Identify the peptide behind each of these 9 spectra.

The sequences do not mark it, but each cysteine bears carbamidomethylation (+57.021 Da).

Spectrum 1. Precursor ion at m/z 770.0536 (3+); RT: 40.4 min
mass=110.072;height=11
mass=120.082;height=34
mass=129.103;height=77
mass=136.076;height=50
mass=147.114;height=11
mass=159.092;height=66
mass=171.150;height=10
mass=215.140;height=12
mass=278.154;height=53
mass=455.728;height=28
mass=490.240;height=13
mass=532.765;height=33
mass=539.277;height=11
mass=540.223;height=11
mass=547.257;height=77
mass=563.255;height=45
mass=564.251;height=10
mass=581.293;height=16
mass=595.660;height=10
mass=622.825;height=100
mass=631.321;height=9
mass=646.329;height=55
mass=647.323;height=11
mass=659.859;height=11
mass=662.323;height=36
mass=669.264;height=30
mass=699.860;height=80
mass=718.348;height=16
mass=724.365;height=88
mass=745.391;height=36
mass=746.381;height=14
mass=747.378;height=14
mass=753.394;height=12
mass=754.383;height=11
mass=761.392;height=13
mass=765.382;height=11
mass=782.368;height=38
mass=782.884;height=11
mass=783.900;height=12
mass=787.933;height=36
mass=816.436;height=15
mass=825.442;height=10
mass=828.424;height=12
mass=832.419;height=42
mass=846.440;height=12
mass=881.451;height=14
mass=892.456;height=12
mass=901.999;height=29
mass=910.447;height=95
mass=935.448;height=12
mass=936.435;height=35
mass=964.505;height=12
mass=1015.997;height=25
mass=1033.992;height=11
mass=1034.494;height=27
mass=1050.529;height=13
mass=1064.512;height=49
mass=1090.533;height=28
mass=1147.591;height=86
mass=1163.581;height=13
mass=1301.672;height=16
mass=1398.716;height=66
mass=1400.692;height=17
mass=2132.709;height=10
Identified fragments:
- y_1+, 147.114
- y_2+, 278.154
- y_4+, 490.240
- y_5+, 547.257
- y_6+, 646.329
- y_7+, 745.391
- y_8+, 816.436
- y_10+, 1050.529
- y_11+, 1147.591
- y_12++, 622.825
- y_13+, 1301.672
- y_14+, 1398.716
- y_14++, 699.860
- y_19++, 1033.992
- y_20++, 1090.533
- b_6+, 724.365
- b_7+, 910.447
- b_7++, 455.728
- b_9+, 1064.512
- b_9++, 532.765
- b_10++, 581.293
- b_16++, 881.451
- b_19++, 1015.997
- y_1-H2O+, 129.103
- y_15-H2O++, 783.900
- internal TDHW, 540.223
- immonium H, 110.072
- immonium F, 120.082
- immonium W, 159.092
Best match: KIETDHWPGPPSFAVVGPDMK
P(correct): 0.99
Alternatives: none
Modified residues: none | Elemental formula: C106H158N26O30S | Cleavages seen: 15 of 20

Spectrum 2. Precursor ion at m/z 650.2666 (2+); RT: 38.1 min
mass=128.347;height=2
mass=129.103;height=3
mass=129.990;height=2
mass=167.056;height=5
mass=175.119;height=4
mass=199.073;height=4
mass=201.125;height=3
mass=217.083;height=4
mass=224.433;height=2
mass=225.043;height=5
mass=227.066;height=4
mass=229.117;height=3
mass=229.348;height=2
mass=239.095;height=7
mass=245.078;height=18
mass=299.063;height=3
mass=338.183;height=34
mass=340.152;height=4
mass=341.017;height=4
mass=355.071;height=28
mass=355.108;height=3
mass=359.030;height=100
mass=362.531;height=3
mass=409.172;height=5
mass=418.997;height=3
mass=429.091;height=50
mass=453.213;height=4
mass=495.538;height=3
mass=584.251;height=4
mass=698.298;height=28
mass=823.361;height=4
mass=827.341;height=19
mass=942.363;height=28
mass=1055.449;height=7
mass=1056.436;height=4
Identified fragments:
- y_1+, 175.119
- y_2+, 338.183
- y_3+, 453.213
- y_4+, 584.251
- y_5+, 698.298
- y_6+, 827.341
- y_7+, 942.363
- y_8+, 1055.449
- b_2+, 245.078
- b_2-H2O+, 227.066
- b_3-H2O+, 340.152
- a_2+, 217.083
Best match: EDLDENMDYR
P(correct): 0.99
Alternatives: none
Modified residues: none | Elemental formula: C52H78N14O23S | Cleavages seen: 8 of 9

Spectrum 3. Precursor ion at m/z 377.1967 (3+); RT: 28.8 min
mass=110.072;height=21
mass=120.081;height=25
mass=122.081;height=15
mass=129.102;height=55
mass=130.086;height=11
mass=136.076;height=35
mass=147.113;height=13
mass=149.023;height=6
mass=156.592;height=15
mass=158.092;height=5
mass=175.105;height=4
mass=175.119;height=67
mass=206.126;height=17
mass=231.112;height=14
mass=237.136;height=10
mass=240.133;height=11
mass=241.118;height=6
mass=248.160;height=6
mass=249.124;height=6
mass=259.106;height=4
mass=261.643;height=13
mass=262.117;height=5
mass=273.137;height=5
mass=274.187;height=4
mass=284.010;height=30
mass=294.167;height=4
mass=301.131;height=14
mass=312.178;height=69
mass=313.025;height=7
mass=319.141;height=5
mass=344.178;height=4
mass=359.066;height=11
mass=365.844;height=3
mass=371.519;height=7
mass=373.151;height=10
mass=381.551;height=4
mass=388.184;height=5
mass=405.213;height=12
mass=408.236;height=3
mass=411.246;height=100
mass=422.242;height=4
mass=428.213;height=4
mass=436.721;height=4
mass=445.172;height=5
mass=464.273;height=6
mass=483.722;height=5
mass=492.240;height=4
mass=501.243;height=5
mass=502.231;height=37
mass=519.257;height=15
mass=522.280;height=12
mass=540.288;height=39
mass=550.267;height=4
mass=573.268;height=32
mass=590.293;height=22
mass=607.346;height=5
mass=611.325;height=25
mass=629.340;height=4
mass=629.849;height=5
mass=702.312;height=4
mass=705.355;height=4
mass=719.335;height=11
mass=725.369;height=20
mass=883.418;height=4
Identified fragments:
- y_1+, 175.119
- y_2+, 312.178
- y_2++, 156.592
- y_3+, 411.246
- y_3++, 206.126
- y_4+, 540.288
- y_5+, 611.325
- y_6+, 725.369
- y_7++, 436.721
- y_8++, 501.243
- b_3+, 405.213
- b_4+, 519.257
- b_5+, 590.293
- b_6+, 719.335
- y_1-NH3+, 158.092
- y_2-H2O+, 294.167
- y_4-H2O+, 522.280
- y_4-H2O++, 261.643
- y_7-NH3++, 428.213
- y_8-H2O++, 492.240
- b_2-H2O+, 240.133
- b_2-NH3+, 241.118
- b_3-NH3+, 388.184
- b_4-NH3+, 502.231
- b_5-NH3+, 573.268
- b_6-NH3+, 702.312
- precursor-NH3+++, 371.519
- internal VH, 237.136
- internal FN, 262.117
- immonium H, 110.072
- immonium F, 120.081
Best match: KEFNAEVHR
P(correct): 0.99
Alternatives: none
Modified residues: none | Elemental formula: C49H76N16O15 | Cleavages seen: 8 of 8

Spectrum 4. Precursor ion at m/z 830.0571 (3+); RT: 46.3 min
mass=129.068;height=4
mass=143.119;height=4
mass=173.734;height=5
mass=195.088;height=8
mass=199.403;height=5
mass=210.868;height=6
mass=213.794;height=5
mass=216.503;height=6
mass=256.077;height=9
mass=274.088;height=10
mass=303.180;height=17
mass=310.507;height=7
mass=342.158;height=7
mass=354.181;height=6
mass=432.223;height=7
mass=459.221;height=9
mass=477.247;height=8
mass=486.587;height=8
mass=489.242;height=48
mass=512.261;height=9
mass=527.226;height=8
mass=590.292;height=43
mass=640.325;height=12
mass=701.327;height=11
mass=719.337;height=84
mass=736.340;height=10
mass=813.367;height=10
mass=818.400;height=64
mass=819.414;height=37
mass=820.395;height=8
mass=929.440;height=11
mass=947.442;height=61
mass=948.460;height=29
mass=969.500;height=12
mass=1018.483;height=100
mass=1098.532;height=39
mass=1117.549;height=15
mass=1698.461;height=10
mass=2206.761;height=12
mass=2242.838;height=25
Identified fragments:
- y_2+, 303.180
- y_3+, 432.223
- y_4+, 489.242
- y_5+, 590.292
- y_6+, 719.337
- y_7+, 818.400
- y_8+, 947.442
- y_9+, 1018.483
- y_10+, 1117.549
- y_6-H2O+, 701.327
- y_8-H2O+, 929.440
Best match: [Acetyl]-HFVAQDTLECQVAEVETGEQR
P(correct): 0.90
Alternatives: none
Modified residues: acetylation on the N-terminus | Elemental formula: C104H162N30O39S | Cleavages seen: 9 of 20

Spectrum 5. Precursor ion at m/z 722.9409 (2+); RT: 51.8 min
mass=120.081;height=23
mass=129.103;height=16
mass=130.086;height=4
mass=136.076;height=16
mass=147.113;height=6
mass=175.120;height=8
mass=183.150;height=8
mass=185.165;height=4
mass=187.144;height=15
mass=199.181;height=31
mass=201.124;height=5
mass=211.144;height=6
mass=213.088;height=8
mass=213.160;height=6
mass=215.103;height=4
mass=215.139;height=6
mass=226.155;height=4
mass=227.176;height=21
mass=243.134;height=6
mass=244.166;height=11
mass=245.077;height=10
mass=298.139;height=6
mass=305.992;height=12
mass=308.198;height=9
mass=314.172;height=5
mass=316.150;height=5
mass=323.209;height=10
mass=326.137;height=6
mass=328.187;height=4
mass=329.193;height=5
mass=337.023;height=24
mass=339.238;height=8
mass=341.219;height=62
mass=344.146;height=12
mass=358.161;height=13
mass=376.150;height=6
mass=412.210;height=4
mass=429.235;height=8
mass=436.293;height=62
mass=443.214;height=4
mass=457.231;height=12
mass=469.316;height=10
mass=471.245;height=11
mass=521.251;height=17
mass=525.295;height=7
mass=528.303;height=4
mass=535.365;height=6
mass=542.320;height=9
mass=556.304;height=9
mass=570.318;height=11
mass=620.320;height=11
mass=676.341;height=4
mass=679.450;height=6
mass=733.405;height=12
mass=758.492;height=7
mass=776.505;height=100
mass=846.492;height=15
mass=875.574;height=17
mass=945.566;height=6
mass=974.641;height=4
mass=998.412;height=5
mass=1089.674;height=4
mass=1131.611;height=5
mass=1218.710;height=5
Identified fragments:
- y_1+, 147.113
- y_2+, 244.166
- y_3+, 341.219
- y_4+, 469.316
- y_6+, 679.450
- y_7+, 776.505
- y_8+, 875.574
- y_9+, 974.641
- y_10+, 1089.674
- y_11+, 1218.710
- b_2+, 227.176
- b_4+, 471.245
- b_5+, 570.318
- y_1-H2O+, 129.103
- y_1-NH3+, 130.086
- y_2-H2O+, 226.155
- y_3-H2O+, 323.209
- a_2+, 199.181
- a_5+, 542.320
- internal PPI, 308.198
- internal DVV, 314.172
- internal EDV-H2O, 326.137
- internal PIK, 339.238
- internal EDV, 344.146
- internal LED, 358.161
- internal PPIK, 436.293
- internal EDVV, 443.214
- internal LEDV, 457.231
Best match: LLEDVVPPIKPPK
P(correct): 0.99
Alternatives: none
Modified residues: none | Elemental formula: C69H117N15O18 | Cleavages seen: 10 of 12

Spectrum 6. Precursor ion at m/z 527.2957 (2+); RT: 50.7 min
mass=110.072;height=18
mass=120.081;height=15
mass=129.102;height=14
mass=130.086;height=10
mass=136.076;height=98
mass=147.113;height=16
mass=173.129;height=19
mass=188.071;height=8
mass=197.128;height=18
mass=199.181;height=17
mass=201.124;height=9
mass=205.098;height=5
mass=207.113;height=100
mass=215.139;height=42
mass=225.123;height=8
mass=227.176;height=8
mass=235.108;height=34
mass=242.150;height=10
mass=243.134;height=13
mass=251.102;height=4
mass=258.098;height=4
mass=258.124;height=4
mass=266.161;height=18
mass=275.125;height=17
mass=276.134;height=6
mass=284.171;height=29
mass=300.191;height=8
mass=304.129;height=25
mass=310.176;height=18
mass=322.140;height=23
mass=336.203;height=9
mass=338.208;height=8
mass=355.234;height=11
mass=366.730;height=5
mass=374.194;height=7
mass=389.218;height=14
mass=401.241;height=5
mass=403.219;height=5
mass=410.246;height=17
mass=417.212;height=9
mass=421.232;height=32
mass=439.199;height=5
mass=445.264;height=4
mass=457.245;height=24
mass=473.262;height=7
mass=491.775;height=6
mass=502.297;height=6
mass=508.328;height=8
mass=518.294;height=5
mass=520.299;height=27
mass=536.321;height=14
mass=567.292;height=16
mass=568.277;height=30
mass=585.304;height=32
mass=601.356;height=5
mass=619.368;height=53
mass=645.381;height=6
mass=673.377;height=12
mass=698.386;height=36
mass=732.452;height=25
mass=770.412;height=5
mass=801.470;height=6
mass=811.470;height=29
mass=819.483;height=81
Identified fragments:
- y_1+, 147.113
- y_2+, 284.171
- y_3+, 421.232
- y_4+, 520.299
- y_5+, 619.368
- y_6+, 732.452
- y_6++, 366.730
- y_7+, 819.483
- y_7++, 410.246
- y_8++, 491.775
- b_2+, 235.108
- b_3+, 322.140
- b_7+, 770.412
- y_1-H2O+, 129.102
- y_1-NH3+, 130.086
- y_2-H2O+, 266.161
- y_3-H2O+, 403.219
- y_7-H2O+, 801.470
- y_7-H2O++, 401.241
- b_3-H2O+, 304.129
- b_4-H2O+, 417.212
- a_2+, 207.113
- precursor-H2O++, 518.294
- internal SI-CO, 173.129
- internal SI, 201.124
- internal YS, 251.102
- internal HH, 275.125
- internal SIV, 300.191
- internal VVH, 336.203
- internal VHH, 374.194
- internal VVHH, 473.262
- immonium H, 110.072
- immonium Y, 136.076
Best match: AYSIVVHHK
P(correct): 0.99
Alternatives: none
Modified residues: none | Elemental formula: C49H76N14O12 | Cleavages seen: 8 of 8

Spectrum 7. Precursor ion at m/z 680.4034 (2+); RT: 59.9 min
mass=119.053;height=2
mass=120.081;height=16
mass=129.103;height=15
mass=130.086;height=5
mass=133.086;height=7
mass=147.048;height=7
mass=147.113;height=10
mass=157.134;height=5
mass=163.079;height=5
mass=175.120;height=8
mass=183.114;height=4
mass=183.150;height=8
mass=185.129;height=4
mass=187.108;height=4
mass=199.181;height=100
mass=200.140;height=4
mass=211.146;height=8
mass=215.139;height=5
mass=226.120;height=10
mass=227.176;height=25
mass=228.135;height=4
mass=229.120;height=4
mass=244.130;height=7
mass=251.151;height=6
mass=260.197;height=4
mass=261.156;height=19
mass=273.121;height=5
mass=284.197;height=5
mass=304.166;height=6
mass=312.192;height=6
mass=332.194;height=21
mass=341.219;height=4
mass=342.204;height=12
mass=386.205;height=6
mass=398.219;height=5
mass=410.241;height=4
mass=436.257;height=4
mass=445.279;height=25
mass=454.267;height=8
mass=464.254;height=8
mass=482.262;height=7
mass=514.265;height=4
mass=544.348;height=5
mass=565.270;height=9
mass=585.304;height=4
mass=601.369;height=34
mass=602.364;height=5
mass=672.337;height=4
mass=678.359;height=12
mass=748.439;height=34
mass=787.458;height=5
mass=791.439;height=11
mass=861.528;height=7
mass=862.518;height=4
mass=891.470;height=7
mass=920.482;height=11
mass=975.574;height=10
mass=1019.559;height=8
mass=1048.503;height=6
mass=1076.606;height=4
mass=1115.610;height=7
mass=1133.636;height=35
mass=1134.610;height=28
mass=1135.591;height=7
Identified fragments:
- y_1+, 147.113
- y_2+, 261.156
- y_3+, 332.194
- y_4+, 445.279
- y_5+, 544.348
- y_6+, 601.369
- y_7+, 748.439
- y_8+, 861.528
- y_9+, 975.574
- y_10+, 1076.606
- y_11+, 1133.636
- b_2+, 227.176
- b_3+, 284.197
- y_1-H2O+, 129.103
- y_1-NH3+, 130.086
- y_2-NH3+, 244.130
- b_5-NH3+, 482.262
- a_2+, 199.181
- internal LA-CO, 157.134
- internal LA, 185.129
- internal NL-CO, 200.140
- internal NL, 228.135
- internal GTN, 273.121
- internal FGV, 304.166
- internal GVLA, 341.219
- internal IGTN, 386.205
- immonium F, 120.081
Best match: LIGTNLFGVLANK
P(correct): 0.99
Alternatives: none
Modified residues: none | Elemental formula: C63H106N16O17 | Cleavages seen: 11 of 12

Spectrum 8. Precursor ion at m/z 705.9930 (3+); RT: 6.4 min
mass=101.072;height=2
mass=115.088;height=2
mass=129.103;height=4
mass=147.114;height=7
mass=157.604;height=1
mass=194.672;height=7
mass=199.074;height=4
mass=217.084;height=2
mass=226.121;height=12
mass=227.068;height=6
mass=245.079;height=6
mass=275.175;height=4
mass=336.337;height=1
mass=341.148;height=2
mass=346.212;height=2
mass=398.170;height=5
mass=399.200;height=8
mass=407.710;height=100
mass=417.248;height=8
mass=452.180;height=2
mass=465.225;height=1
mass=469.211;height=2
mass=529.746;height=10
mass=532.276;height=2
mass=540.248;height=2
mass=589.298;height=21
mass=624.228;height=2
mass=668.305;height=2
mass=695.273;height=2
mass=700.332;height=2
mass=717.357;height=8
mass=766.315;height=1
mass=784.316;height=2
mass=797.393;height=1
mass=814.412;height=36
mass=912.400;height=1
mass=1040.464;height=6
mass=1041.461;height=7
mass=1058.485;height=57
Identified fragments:
- y_1+, 147.114
- y_2+, 275.175
- y_3+, 346.212
- y_4+, 417.248
- y_5+, 532.276
- y_6+, 589.298
- y_7+, 717.357
- y_8+, 814.412
- y_8++, 407.710
- y_9++, 465.225
- y_10+, 1058.485
- y_10++, 529.746
- y_1-H2O+, 129.103
- y_8-NH3+, 797.393
- y_8-NH3++, 399.200
- y_10-H2O+, 1040.464
- y_10-NH3+, 1041.461
- precursor-NH3+++, 700.332
- internal ED-CO, 217.084
- internal PQ, 226.121
- internal ED-H2O, 227.068
- internal ED, 245.079
- internal DPQ, 341.148
- internal DPQG, 398.170
- internal PQGDA, 469.211
- internal PQGDAA, 540.248
- immonium Q, 101.072
Best match: [Acetyl]-CCLVPSSLVEDPQGDAAQK
P(correct): 0.90
Alternatives: none
Modified residues: acetylation on the N-terminus | Elemental formula: C87H142N24O33S2 | Cleavages seen: 10 of 18

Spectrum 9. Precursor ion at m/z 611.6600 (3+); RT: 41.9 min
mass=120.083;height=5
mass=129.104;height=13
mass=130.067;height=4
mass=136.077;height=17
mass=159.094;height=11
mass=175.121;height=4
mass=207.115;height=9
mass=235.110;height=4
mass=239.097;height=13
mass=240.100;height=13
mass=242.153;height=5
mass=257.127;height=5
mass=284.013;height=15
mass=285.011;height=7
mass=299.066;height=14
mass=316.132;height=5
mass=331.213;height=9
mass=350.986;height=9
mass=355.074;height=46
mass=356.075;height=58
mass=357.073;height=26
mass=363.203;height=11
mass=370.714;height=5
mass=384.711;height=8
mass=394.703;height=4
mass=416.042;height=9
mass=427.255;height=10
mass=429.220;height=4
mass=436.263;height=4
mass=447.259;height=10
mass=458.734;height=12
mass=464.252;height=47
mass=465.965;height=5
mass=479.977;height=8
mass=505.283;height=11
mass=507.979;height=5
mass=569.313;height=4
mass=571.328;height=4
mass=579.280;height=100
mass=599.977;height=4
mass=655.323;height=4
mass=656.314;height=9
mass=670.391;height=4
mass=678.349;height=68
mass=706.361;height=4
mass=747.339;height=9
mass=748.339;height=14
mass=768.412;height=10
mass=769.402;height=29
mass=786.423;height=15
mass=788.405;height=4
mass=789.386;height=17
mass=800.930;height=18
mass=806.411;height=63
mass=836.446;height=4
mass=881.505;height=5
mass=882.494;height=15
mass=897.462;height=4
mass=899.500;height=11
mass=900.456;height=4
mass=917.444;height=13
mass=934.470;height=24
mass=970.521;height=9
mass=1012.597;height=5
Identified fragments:
- y_1+, 175.121
- y_3+, 363.203
- y_4+, 464.252
- y_5+, 579.280
- y_6+, 678.349
- y_7+, 806.411
- y_8+, 934.470
- b_6+, 786.423
- y_7-H2O+, 788.405
- y_7-NH3+, 789.386
- y_7-H2O++, 394.703
- y_8-NH3+, 917.444
- y_8-H2O++, 458.734
- b_5-H2O+, 655.323
- b_5-NH3+, 656.314
- b_6-H2O+, 768.412
- b_6-NH3+, 769.402
- b_6-H2O++, 384.711
- b_7-H2O+, 881.505
- b_8-H2O++, 505.283
- b_9-H2O++, 569.313
- internal LQ, 242.153
- internal QQ, 257.127
- internal WE, 316.132
- internal WEL, 429.220
- immonium W, 159.094
Best match: QTKWELLQQVDTSTR
P(correct): 0.99
Alternatives: none
Modified residues: none | Elemental formula: C79H129N23O27 | Cleavages seen: 8 of 14

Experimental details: Taxon: Homo sapiens. These are HCD spectra.